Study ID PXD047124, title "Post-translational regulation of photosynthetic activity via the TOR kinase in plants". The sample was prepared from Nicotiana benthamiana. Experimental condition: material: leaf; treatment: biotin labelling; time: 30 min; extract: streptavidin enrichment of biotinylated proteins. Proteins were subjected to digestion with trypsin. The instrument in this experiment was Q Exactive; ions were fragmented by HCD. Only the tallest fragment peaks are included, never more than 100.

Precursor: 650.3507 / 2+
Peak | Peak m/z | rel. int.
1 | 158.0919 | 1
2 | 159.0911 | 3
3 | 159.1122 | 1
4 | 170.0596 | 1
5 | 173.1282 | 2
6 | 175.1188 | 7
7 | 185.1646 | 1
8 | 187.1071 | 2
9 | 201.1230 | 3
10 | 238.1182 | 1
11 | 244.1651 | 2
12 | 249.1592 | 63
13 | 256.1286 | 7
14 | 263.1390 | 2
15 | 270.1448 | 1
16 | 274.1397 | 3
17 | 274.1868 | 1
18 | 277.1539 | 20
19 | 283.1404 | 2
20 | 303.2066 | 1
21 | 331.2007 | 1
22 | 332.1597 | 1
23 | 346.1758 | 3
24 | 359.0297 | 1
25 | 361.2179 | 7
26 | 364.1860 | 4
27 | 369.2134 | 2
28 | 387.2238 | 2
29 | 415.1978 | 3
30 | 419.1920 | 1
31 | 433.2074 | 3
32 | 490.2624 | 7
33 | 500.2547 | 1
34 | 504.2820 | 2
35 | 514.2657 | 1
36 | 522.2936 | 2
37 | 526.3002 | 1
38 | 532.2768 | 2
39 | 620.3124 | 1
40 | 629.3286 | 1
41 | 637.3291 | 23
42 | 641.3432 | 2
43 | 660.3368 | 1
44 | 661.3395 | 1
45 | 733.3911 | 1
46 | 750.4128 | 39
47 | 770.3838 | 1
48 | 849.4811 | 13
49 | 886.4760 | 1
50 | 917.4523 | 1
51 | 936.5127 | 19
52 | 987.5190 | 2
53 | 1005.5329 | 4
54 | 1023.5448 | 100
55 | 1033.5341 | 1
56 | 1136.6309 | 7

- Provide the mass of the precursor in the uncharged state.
  1298.687 Da, where the mass equals 2 times (m/z − 1.00728).

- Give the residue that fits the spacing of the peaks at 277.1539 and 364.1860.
  The spacing of 87.0321 matches serine (S), whose residue mass is 87.0320.

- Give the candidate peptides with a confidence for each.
  YLSSVLFESVR (prob. 99%)

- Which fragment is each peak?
  - y9, 1023.5448
- a2, 249.1592
- y6, 750.4128
- y5, 637.3291
- b2, 277.1539
- y8, 936.5127
- y7, 849.4811
- y3, 361.2179
- y1, 175.1188
- y4, 490.2624
- y10, 1136.6309
- SSV-18 internal, 256.1286
- y9-18, 1005.5329
- b3, 364.1860
- LS internal, 201.1230
- SSV internal, 274.1397
- b4-18, 433.2074
- b3-18, 346.1758
- b5-18, 532.2768
- LS-28 internal, 173.1282
- LSSV internal, 387.2238
- SV internal, 187.1071
- prec-18^2, 641.3432
- y2, 274.1868
- SV-28 internal, 159.1122
- y6-17, 733.3911
- y1-17, 158.0919

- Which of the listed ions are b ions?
  b2 and b3.

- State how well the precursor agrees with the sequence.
  From the calculated m/z, 650.3508, an error of -0.2 ppm follows.

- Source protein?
  Cysteine synthase (LOC104232801, A0A1U7X0M4, Nicotiana sylvestris), residues 404 to 414; number of other genes with the same peptide: 5.